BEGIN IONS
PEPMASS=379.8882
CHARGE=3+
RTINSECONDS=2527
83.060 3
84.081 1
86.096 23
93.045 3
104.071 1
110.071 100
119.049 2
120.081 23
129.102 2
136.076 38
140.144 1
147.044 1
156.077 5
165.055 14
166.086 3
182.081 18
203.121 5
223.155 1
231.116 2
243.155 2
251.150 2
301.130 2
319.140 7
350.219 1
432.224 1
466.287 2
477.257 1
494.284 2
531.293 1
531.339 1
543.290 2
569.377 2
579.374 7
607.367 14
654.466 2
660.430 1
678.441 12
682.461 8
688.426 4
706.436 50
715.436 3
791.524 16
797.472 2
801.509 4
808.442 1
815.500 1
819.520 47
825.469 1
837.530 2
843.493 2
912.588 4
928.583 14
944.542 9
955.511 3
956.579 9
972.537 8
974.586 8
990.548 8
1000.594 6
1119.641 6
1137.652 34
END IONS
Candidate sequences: {"HSRLIVLHY": 0.99}
PTMs: none; Formula: C53H84N16O12; Precursor error: -2.4 ppm; Matched intensity: 74%; Backbone bonds with an ion: 6 of 8; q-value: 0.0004; From protein: Sphingosine 1-phosphate receptor 4 (S1PR4, O95977); Protein positions: 21-29; Species: Homo sapiens; Precursor neutral mass: 1136.643 Da
Peak annotations: 86.096 L/I immonium, 110.071 H immonium, 136.076 Y immonium, 182.081 y1, 223.155 int(LH-28), 251.150 int(LH), 301.130 y2-18, 319.140 y2, 350.219 int(VLH), 432.224 y3, 466.287 a4, 477.257 b4-17, 494.284 b4, 531.293 y4, 579.374 a5, 607.367 b5, 678.441 a6, 688.426 b6-18, 706.436 b6, 791.524 a7, 801.509 b7-18, 819.520 b7, 928.583 a8, 956.579 b8, 1000.594 y8, 1137.652 prec
Likely co-fragmented peptide: FARALRQEF, 3+, precursor 379.88. Ions: 166.086 y1, 715.436 b6, 843.493 b7, 972.537 b8, 990.548 y8

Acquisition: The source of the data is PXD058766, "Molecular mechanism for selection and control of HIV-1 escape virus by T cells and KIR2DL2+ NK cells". Species listed for the study: Homo sapiens and Human immunodeficiency virus 1. Experimental condition: strain: CD4.221-C*12:02; material: B lymphoblastoid cells; treatment: HIV-1 NL4-3 PolV472A infection; genotype: virus Pol V472A mutant; time: 3 days post infection; extract: HLA class I peptides (W6/32 immunoprecipitation); fraction: even fraction pool. There was no protease digestion in this experiment. The instrument was Q Exactive HF.